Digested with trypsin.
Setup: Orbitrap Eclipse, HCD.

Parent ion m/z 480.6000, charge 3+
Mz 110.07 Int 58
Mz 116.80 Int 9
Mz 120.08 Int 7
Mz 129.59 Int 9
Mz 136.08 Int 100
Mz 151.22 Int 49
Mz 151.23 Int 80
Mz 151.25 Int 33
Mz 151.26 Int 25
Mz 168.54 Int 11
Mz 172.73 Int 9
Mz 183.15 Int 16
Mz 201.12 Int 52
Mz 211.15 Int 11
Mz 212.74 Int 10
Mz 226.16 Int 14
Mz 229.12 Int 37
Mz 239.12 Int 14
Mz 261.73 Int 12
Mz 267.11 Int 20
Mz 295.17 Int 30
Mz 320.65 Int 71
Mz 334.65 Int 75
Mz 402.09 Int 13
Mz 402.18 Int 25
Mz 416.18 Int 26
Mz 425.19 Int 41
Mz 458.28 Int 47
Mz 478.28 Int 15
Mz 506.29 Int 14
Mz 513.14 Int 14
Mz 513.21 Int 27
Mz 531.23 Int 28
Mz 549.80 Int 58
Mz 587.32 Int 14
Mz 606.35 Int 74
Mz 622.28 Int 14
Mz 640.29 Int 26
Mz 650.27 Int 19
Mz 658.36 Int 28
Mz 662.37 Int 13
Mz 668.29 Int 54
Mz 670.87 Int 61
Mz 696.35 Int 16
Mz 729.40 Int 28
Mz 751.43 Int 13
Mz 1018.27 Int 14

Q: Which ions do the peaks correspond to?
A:
ion	m/z
y_12++	606.35
y_13++	670.87
y_11++	549.80
a_2	201.12
y_4	458.28
b_2	229.12
y_6	658.36
y_7	729.40
y_5	587.32
y_10++	506.29

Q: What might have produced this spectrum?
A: VELSGPKAAEPVSR
Confidence in the match: very high

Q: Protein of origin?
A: Septin-9 (SEPTIN9, Q9UHD8), residues 93 to 106.

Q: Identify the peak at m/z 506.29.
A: The m/z 506.29 peak is y_10++, meaning the last 10 residues (GPKAAEPVSR), charge 2+.

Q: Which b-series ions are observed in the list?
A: b2.